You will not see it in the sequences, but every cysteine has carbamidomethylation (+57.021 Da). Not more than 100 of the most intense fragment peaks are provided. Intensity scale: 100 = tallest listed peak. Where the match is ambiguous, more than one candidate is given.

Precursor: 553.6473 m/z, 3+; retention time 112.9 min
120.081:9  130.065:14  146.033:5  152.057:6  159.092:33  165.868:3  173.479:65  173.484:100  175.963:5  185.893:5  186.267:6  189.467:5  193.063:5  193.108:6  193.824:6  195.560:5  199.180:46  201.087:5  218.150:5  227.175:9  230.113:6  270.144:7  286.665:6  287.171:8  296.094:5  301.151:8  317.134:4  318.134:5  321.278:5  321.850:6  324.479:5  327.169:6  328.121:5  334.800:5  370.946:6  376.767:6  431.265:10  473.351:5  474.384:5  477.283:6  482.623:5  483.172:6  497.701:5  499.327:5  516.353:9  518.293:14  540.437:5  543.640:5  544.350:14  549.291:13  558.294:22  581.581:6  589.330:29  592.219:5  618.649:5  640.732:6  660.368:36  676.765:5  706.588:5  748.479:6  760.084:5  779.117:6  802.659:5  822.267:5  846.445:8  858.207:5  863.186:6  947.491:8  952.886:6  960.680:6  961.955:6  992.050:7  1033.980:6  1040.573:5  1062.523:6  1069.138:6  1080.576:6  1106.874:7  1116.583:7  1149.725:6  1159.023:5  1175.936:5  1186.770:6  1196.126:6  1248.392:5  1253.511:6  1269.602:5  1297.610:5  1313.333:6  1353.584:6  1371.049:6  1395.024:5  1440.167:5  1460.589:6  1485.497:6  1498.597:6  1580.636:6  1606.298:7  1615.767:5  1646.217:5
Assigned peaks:
199.180,a2
660.368,y7
159.092,imm. W
589.330,y6
558.294,y11(2+)
544.350,b5
518.293,y5
549.291,y11-18(2+)
431.265,b4
516.353,a5
227.175,b2
120.081,imm. F
846.445,y8
947.491,y9
301.151,int ATQ
270.144,int PAT
218.150,y2
Best hit: LIFGLPATWAATQAAK, probability 99%
Molecular formula: C79H123N19O20
Theoretical neutral mass: 1657.9192 Da
Mass error: +0.5 ppm
Matched intensity: 31%
Source protein: Uncharacterized protein (CHLRE_14g630847v5, A8IUU3)
Species: Chlamydomonas reinhardtii
Observed mass: 1657.920 Da

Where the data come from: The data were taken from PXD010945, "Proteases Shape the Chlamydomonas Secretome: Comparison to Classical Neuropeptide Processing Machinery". Sample source (organism): Chlamydomonas reinhardtii. Conditions of this sample: material: soluble secretome of mating gametes; extract: SDS-PAGE gel slice, tryptic digest. Protease: trypsin. Setup: Orbitrap Fusion, HCD.